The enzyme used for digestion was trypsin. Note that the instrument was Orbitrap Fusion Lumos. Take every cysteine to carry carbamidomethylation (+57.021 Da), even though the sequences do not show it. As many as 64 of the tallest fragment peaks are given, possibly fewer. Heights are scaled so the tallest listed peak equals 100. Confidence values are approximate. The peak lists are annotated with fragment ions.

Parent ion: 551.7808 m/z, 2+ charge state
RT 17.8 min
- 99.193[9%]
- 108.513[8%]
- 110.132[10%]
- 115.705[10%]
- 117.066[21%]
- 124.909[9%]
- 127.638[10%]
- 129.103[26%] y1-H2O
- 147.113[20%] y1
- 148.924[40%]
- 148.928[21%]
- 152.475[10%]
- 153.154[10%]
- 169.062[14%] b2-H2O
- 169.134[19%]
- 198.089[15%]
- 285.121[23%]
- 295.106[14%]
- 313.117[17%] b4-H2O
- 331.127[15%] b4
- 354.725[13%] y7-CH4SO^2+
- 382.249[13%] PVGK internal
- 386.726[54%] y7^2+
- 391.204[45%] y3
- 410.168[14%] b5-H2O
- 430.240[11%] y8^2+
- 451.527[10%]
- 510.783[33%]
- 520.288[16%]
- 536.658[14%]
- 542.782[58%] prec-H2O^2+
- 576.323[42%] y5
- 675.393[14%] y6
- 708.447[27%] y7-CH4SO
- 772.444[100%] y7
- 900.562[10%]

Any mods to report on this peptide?
Yes. To report: oxidation on M10.

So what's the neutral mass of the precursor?
Multiplying (m/z − 1.00728) by 2 gives a neutral mass of 1101.547 Da.

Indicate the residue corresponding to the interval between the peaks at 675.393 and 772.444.
The separation is 97.051, consistent with proline (P) at residue mass 97.053.

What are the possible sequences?
EGGSPVGKPM(ox)K (confidence 0.99)

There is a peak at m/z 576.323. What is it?
The peak at m/z 576.323 comes from y5, that is, the last 5 residues (GKPMK), charge 1+.

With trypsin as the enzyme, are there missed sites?
The peptide contains none.

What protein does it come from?
Formimidoyltransferase-cyclodeaminase (PI172_0874, A0AAD1F717), residues 229 to 239 (not unique: other genes encoding it, 2).

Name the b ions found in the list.
b4.